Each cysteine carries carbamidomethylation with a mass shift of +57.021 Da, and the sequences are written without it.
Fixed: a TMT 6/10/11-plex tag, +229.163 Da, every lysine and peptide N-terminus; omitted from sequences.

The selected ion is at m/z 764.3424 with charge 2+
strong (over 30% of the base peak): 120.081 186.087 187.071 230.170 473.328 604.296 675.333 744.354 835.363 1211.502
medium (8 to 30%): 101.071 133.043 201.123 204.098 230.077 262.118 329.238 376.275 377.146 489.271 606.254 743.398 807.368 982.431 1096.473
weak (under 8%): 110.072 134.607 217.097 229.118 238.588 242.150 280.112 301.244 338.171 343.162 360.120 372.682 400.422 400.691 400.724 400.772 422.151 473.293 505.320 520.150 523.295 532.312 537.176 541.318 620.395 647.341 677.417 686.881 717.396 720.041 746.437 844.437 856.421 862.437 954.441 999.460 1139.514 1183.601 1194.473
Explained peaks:
120.081 → F immonium
604.296 → b3
835.363 → b5
675.333 → b4
1211.502 → b8
230.170 → intact tag
186.087 → y2-H2O
187.071 → y2-NH3
807.368 → a5
133.043 → C(cam) immonium
329.238 → b1
204.098 → y2
377.146 → internal FND
201.123 → internal DL-CO
982.431 → b6
489.271 → b2
230.077 → internal ND
262.118 → internal FN
1096.473 → b7
101.071 → Q immonium
301.244 → a1
1194.473 → b8-NH3
954.441 → a6
229.118 → internal DL
537.176 → internal CFND
647.341 → a4
242.150 → internal LQ
343.162 → internal NDL
422.151 → internal CFN
Peptide call: VCDACFNDLQG
Chance of being right: 99%
PTMs: only the fixed ones
Molecular formula: C60[13C]4H99N16[15N]O22S2
Mass error: +0.4 ppm
Share of listed intensity explained: 73%
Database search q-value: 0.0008
Organism: Rattus norvegicus
Residues the ladder does not order: Q10-G11

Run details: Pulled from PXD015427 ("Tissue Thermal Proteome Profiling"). Organism: Rattus norvegicus. Protein cleavage by trypsin. Which instrument and fragmentation? Q Exactive and HCD.